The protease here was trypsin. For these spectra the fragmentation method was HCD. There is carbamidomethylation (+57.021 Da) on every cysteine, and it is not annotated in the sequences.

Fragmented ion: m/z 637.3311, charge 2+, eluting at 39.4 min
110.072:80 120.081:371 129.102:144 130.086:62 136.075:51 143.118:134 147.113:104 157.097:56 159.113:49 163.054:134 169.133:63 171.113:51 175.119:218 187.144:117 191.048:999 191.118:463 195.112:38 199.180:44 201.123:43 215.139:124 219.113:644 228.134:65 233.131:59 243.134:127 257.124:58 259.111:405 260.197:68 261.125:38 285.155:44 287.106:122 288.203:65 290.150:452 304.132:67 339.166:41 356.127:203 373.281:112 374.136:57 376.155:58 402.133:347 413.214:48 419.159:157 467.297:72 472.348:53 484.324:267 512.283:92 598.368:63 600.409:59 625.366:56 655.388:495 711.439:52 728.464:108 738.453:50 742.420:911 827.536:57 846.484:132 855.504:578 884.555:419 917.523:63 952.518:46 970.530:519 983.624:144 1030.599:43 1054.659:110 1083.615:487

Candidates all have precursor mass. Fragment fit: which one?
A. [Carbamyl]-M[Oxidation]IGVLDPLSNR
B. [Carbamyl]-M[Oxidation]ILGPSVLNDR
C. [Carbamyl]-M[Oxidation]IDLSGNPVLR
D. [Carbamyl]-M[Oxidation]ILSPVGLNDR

[Carbamyl]-M[Oxidation]IDLSGNPVLR, labeled C.

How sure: fairly high, 90%
Peak labels: b1 at 191.048, y7 at 742.420, y8 at 855.504, y9 at 970.530, y6 at 655.388, y10 at 1083.615, y4 at 484.324, y1 at 175.119, b3 at 419.159, a1 at 163.054, y4-NH3 at 467.297, b2 at 304.132, y2 at 288.203, y5 at 598.368, y9-H2O at 952.518, LS internal at 201.123